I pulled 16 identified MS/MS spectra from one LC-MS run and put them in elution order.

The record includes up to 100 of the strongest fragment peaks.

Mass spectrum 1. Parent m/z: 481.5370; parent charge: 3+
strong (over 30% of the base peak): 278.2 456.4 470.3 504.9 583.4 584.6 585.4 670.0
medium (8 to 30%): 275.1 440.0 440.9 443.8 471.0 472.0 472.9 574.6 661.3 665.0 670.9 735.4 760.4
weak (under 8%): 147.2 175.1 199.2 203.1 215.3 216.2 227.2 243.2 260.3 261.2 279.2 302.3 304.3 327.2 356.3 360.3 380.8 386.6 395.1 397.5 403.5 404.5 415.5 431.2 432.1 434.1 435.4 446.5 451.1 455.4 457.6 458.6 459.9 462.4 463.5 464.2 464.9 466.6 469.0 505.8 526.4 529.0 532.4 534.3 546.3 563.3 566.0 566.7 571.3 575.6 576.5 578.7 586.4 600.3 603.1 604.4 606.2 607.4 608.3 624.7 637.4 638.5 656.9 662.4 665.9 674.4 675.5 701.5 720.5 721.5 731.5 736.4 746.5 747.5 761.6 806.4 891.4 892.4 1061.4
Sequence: NC[Carbamidomethyl]C[Carbamidomethyl]GASRPFDMK, very high
Bonds covered: 7 of 11
Peak labels:
275.1 b2
278.2 y2
397.5 y6++
504.9 y9++
563.3 b5
574.6 b10-H2O++ or b10-NH3++
583.4 b10++
637.4 y5
638.5 y5 13C
665.0 y11++
806.4 b7

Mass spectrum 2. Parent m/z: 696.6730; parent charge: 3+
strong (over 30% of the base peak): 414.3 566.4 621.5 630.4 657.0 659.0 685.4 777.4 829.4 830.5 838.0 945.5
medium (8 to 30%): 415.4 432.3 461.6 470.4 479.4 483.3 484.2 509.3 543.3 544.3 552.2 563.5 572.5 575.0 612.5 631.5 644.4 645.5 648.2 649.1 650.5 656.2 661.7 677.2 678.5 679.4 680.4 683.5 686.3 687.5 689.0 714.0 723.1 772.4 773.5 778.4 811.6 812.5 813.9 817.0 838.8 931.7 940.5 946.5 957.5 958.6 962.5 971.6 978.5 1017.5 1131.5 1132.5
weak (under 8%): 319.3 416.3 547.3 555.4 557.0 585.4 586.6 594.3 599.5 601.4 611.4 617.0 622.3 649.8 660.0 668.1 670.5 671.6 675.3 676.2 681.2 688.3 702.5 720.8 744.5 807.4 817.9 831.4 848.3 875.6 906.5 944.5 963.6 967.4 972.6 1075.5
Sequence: KESAMTEPAWQGAGTEPGLK, very high
Bonds covered: 10 of 19
Peak labels:
414.3 y4
415.4 y4 13C
479.4 y10++
543.3 y5
547.3 b5
566.4 b10++
572.5 y11++
621.5 b11-H2O++
630.4 b11++
644.4 y6
645.5 y6 13C
648.2 b6
649.1 b6 13C
656.2 y13++
659.0 b12++
685.4 b13-H2O++
714.0 b14-H2O++
720.8 y14++
723.1 b14++
772.4 y8
773.5 b15++
777.4 b7
778.4 b7 13C
829.4 y9
830.5 y9 13C
838.0 b16++
945.5 b9
946.5 b9 13C
957.5 y10
958.6 y10 13C
971.6 b19++ or y19-H2O++
1131.5 b10
1132.5 b10 13C

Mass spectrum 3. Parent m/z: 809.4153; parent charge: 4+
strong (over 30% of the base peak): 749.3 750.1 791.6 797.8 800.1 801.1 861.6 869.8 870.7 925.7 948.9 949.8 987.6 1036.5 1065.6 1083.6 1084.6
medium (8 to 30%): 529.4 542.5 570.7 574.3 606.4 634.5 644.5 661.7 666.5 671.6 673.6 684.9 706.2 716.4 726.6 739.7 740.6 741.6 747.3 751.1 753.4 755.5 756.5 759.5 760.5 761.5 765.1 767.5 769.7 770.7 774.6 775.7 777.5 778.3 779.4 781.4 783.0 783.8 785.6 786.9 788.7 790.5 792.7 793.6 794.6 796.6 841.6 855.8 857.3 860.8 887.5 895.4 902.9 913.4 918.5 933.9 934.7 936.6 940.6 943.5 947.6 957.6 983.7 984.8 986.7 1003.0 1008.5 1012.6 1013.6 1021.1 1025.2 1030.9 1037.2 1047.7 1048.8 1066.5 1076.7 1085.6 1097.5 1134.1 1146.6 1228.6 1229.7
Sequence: KFDFQSSKGDEVQQISAQKPVQDDILQR, very high
Bonds covered: 12 of 27
Peak labels:
529.4 y4
644.5 y5
749.3 b13++ or y13++
753.4 b6
759.5 y6
869.8 b15++ or y15++
887.5 y7
948.9 b17++ or y25+++
983.7 y17++
986.7 y8
987.6 y26+++
1012.6 b18++
1036.5 y27+++
1076.7 b19++
1083.6 y9
1084.6 y9 13C
1134.1 y20++

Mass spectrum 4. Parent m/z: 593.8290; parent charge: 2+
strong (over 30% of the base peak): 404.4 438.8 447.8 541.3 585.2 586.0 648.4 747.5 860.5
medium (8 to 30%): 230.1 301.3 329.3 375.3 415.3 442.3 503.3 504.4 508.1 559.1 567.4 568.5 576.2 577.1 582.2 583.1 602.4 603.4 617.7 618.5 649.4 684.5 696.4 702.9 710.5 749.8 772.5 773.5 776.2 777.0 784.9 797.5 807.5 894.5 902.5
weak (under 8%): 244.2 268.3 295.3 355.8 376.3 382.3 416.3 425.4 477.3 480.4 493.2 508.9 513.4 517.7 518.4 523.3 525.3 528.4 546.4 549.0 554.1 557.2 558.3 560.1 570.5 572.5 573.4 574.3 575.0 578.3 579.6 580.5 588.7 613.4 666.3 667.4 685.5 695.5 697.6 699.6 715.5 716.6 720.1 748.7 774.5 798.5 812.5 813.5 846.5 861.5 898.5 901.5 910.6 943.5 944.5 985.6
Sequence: ATLEGIVQMPK, high
Bonds covered: 8 of 10
Peak labels:
244.2 y2
375.3 y3
415.3 b4
503.3 y4
508.1 y9++
567.4 b6-H2O
602.4 y5
666.3 b7-H2O
684.5 b7
715.5 y6
772.5 y7
812.5 b8
901.5 y8
943.5 b9

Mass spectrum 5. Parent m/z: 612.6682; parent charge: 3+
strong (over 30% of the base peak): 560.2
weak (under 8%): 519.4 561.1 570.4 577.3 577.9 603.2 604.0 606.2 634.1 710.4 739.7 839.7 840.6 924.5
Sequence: LKQEAEYYQLPNLVK, high
Bonds covered: 0 of 14
Peak labels: none made

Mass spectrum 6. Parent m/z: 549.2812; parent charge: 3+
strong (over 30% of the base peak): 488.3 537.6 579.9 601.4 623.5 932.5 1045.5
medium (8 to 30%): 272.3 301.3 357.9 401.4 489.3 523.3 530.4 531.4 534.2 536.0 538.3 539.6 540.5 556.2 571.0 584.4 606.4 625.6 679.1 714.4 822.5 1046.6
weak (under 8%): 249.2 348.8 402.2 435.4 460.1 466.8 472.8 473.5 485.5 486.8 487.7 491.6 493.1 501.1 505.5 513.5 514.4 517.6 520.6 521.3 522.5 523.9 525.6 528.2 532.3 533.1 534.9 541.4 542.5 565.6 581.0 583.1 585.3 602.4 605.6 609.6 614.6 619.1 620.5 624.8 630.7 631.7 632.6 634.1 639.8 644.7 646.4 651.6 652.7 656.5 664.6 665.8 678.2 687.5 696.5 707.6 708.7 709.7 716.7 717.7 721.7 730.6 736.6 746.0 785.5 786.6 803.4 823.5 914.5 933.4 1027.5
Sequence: VGTTSEDLEILSEPR, very high
Bonds covered: 6 of 14
Peak labels:
272.3 y2
301.3 y5++
357.9 y6++
401.4 y3
488.3 y4
489.3 y4 13C
523.3 b10++
571.0 b11-H2O++
579.9 b11++
584.4 y5-NH3
585.3 y5-NH3 13C
601.4 y5
602.4 y5 13C
623.5 b12++
679.1 b13-H2O++
696.5 y6-H2O
714.4 y6
803.4 b8
932.5 b9
933.4 b9 13C
1045.5 b10
1046.6 b10 13C

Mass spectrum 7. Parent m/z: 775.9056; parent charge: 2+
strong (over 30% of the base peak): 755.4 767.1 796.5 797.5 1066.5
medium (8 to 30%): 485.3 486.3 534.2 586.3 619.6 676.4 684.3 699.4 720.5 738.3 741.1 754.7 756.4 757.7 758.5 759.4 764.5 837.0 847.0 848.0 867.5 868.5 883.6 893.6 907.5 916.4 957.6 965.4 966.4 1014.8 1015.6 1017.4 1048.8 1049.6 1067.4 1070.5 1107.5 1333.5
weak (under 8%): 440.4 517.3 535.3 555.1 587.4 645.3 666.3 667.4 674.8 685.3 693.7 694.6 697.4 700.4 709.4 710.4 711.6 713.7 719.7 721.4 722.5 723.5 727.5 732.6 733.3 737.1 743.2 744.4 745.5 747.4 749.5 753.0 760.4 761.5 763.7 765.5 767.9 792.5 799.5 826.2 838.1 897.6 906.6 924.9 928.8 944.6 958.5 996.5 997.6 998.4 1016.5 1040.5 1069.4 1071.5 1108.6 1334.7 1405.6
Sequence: [Gln->pyro-Glu]-QLSDQEAPLTPGIAK, very high
Bonds covered: 8 of 14
Peak labels:
485.3 y5
486.3 y5 13C
586.3 y6
587.4 y6 13C
666.3 b6-H2O
684.3 b6
685.3 b6 13C
699.4 y7
700.4 y7 13C
720.5 y14++
738.3 b7-NH3
755.4 b7
756.4 b7 13C
767.1 prec-H2O++
796.5 y8
797.5 y8 13C
867.5 y9
868.5 y9 13C
965.4 b9
966.4 b9 13C
996.5 y10
1066.5 b10
1067.4 b10 13C
1333.5 b13
1334.7 b13 13C

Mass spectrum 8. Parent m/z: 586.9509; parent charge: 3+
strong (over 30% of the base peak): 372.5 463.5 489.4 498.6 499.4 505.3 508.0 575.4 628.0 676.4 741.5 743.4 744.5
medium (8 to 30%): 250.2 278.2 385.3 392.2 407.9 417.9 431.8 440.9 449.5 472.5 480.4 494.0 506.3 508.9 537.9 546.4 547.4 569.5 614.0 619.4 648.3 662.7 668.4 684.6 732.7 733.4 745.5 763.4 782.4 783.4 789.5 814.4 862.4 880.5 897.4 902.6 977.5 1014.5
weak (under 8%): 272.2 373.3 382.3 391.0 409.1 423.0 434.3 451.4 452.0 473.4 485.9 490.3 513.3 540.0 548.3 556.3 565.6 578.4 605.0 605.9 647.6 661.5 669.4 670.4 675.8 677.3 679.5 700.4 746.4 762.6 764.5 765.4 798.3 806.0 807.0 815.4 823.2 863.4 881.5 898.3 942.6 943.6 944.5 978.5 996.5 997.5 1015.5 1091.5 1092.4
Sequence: NYKLEDVDNYLNMK, very high
Bonds covered: 9 of 13
Peak labels:
250.2 a2
278.2 y2
392.2 y3
431.8 b7++
449.5 y7++
480.4 b8-H2O++
489.4 b8++
498.6 y8++
505.3 y4
506.3 y4 13C
546.4 b9++
556.3 y9++
628.0 b10++
648.3 b5
668.4 y5
669.4 y5 13C
684.6 b11++
741.5 y12++ or b12++
763.4 b6
764.5 b6 13C
782.4 y6
783.4 y6 13C
807.0 b13++
862.4 b7
863.4 b7 13C
897.4 y7
898.3 y7 13C
977.5 b8
996.5 y8
1091.5 b9

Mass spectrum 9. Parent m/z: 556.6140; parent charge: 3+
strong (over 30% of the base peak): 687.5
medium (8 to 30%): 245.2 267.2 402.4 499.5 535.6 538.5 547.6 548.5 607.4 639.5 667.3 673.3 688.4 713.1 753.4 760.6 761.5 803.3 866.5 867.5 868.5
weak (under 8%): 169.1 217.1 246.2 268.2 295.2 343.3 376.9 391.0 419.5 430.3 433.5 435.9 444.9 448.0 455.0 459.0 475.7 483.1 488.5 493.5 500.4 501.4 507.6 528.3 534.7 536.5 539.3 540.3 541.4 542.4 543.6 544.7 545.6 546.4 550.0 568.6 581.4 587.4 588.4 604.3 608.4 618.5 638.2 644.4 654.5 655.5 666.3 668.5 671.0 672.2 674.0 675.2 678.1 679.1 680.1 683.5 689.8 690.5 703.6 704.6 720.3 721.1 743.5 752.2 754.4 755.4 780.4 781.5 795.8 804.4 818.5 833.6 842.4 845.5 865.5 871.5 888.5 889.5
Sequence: FYINELQGDDLVNK, high
Bonds covered: 6 of 13
Peak labels:
538.5 b4
588.4 y5
639.5 a5
667.3 b5
668.5 b5 13C
703.6 y6
760.6 y7
780.4 b6

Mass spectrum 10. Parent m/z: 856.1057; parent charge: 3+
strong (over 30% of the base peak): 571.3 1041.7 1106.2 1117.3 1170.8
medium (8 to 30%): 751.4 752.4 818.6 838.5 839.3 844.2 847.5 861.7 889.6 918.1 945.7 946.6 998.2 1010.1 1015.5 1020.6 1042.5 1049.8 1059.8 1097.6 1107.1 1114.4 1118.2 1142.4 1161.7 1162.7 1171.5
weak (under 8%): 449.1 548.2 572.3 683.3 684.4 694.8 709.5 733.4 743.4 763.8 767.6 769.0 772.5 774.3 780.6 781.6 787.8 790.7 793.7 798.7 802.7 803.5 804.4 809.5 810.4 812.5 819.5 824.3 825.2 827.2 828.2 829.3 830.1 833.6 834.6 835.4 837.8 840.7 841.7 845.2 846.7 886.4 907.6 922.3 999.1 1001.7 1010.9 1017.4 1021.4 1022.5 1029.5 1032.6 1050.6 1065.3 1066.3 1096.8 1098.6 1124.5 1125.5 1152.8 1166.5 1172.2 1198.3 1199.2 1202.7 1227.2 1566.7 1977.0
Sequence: LLEESC[Carbamidomethyl]IDEIVVTNTVPHEIQK, very high
Bonds covered: 10 of 21
Peak labels:
733.4 y6-H2O
751.4 y6
752.4 y6 13C
818.6 y21+++
861.7 y15++
918.1 y16++
998.2 y17++
1041.7 y18++
1106.2 y19++
1161.7 y20-H2O++
1166.5 y10
1170.8 y20++
1202.7 b10
1227.2 y21++

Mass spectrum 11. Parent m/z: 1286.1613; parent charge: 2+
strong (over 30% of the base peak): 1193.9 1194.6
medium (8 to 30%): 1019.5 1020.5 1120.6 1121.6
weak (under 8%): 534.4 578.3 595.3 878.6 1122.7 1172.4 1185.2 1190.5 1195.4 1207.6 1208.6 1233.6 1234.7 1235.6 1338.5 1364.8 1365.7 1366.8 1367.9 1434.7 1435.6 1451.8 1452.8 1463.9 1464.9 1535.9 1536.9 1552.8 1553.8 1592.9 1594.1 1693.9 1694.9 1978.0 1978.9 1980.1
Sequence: ANPPSQPSVTEVMITPTTADFIVR, high
Bonds covered: 8 of 23
Peak labels:
534.4 y4
578.3 b6-NH3
595.3 b6
1019.5 y9
1020.5 y9 13C
1120.6 y10
1121.6 y10 13C
1193.9 y22++
1207.6 b12
1208.6 b12 13C
1233.6 y11
1234.7 y11 13C
1364.8 y12
1365.7 y12 13C
1434.7 b14-NH3
1435.6 b14-NH3 13C
1451.8 b14
1452.8 b14 13C
1535.9 b15-NH3
1536.9 b15-NH3 13C
1552.8 b15
1553.8 b15 13C
1693.9 y15
1694.9 y15 13C

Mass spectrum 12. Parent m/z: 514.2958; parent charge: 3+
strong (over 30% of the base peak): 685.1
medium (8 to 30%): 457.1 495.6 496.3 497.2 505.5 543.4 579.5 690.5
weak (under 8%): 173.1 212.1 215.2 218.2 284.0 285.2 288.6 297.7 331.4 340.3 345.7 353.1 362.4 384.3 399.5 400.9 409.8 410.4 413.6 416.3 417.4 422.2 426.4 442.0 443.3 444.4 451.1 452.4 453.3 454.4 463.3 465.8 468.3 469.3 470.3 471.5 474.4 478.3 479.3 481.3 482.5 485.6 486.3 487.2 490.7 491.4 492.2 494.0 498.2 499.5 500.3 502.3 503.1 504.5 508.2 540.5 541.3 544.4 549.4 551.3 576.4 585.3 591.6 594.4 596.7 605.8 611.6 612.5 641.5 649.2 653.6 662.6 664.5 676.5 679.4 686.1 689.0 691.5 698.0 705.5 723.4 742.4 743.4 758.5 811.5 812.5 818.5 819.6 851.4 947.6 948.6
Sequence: ATPNPLEQFVLLAK, very high
Bonds covered: 9 of 13
Peak labels:
173.1 b2
218.2 y2
409.8 y7++
444.4 y4
463.3 b5-H2O
481.3 b5
482.5 b5 13C
543.4 y5
544.4 y5 13C
576.4 b6-H2O
579.5 y10++
594.4 b6
685.1 y12++
690.5 y6
691.5 y6 13C
723.4 b7
818.5 y7
819.6 y7 13C
851.4 b8
947.6 y8
948.6 y8 13C

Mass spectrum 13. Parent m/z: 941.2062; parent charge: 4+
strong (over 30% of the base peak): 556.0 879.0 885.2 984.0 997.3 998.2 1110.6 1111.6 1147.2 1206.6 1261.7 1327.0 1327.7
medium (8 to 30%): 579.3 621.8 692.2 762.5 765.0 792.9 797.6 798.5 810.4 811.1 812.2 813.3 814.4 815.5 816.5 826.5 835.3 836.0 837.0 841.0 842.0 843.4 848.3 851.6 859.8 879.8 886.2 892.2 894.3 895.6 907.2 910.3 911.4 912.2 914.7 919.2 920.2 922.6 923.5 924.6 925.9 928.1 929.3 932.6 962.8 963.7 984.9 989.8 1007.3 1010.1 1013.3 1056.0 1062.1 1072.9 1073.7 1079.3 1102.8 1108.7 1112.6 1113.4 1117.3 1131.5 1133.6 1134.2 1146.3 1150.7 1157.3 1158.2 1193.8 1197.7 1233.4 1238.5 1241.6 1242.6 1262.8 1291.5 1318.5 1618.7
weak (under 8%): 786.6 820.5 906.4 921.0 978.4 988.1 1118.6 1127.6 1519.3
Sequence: [Gln->pyro-Glu]-QMPVHYGSQDLHFVTISSPLATQMPQASGAAYAFK, very high
Bonds covered: 7 of 34
Peak labels:
885.2 y9
886.2 y9 13C
1013.3 y10
1110.6 y11
1146.3 b21++
1193.8 y23++
1241.6 y12
1242.6 y12 13C
1318.5 y25++
1327.0 b24++

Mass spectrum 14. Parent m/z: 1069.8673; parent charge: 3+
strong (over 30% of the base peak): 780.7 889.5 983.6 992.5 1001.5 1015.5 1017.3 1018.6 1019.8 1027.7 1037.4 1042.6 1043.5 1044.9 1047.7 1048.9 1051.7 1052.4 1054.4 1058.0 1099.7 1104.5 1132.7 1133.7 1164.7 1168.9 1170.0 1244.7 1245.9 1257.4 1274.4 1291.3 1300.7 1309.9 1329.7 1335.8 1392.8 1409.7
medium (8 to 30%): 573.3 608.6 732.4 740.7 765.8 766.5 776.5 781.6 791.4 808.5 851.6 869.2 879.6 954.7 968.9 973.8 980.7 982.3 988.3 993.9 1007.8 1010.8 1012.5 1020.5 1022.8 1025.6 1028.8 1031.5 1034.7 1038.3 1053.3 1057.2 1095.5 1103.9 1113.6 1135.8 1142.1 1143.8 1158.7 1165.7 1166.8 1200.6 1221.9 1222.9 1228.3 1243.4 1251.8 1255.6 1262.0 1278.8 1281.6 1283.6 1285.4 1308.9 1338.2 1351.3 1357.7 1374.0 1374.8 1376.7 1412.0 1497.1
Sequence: ALGSLEEVAMPQNGIYAEGITALAEAFAENK, high
Bonds covered: 7 of 30
Peak labels:
791.4 y7-NH3
808.5 y7
879.6 y8
992.5 y9
1001.5 b10
1022.8 b20++
1099.7 b22-H2O++
1104.5 y21++
1164.7 y11
1165.7 y11 13C
1200.6 b24++
1300.7 b26++
1409.7 b28++

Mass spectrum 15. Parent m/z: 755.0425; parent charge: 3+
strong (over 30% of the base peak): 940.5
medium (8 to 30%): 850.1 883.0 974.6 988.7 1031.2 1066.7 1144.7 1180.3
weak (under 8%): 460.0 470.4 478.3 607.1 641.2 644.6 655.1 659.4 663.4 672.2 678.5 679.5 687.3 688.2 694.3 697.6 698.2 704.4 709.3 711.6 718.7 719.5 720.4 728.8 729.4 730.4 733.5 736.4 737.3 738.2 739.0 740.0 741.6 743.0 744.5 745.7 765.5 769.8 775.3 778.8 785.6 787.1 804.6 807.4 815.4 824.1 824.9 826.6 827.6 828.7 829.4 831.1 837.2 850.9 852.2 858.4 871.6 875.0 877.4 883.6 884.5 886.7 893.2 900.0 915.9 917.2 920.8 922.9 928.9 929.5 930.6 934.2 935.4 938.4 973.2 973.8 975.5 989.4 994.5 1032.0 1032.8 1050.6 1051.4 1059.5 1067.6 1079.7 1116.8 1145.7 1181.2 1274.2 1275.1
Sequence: AYQHSVGNIIEIMISEAMEK, very high
Bonds covered: 3 of 19
Peak labels:
607.1 y5
1051.4 y9
1180.3 y10
1181.2 y10 13C

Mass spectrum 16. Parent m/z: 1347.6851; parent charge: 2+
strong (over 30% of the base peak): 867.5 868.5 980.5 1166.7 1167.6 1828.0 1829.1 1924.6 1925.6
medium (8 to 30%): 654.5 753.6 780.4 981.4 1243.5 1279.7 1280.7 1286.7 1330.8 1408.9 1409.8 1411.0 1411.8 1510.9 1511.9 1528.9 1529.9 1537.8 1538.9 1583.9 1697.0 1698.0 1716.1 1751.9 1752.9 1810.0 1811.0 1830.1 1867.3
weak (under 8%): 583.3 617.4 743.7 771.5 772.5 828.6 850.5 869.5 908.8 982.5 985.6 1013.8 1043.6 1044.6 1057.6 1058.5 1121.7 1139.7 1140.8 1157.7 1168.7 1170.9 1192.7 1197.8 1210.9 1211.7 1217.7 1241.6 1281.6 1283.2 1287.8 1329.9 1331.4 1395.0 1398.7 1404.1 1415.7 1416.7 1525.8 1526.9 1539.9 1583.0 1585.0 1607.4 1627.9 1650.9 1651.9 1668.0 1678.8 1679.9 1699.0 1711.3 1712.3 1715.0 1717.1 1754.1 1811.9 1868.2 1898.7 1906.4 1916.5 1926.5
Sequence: SLTGLEAVGDTLEELWISYNNIEK, very high
Bonds covered: 12 of 23
Peak labels:
583.3 b6-H2O
617.4 y5
654.5 b7-H2O
753.6 b8-H2O
771.5 b8
780.4 y6
828.6 b9
850.5 y7-NH3
867.5 y7
868.5 y7 13C
980.5 y8
981.4 y8 13C
1044.6 b11
1139.7 b12-H2O
1140.8 b12-H2O 13C
1157.7 b12
1166.7 y9
1167.6 y9 13C
1279.7 y10
1280.7 y10 13C
1286.7 b13
1287.8 b13 13C
1408.9 y11
1409.8 y11 13C
1415.7 b14
1416.7 b14 13C
1510.9 b15-H2O
1511.9 b15-H2O 13C
1528.9 b15
1529.9 b15 13C
1537.8 y12
1538.9 y12 13C
1650.9 y13
1651.9 y13 13C
1697.0 b16-H2O
1698.0 b16-H2O 13C
1715.0 b16
1751.9 y14
1752.9 y14 13C
1810.0 b17-H2O
1811.0 b17-H2O 13C
1828.0 b17
1829.1 b17 13C

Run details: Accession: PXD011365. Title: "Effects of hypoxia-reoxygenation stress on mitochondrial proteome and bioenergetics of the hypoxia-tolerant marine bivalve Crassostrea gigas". Sample organism: Magallana gigas. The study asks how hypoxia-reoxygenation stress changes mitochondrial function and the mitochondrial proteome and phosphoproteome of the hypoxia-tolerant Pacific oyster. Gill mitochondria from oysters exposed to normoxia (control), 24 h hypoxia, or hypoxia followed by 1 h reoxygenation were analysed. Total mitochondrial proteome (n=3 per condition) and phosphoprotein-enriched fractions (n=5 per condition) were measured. Sample conditions: material: gill mitochondria; extract: phosphoprotein-enriched mitochondrial proteins. Proteolytic enzyme: trypsin. The fragments were produced by CID. Fragment tolerance: 0.5 m/z.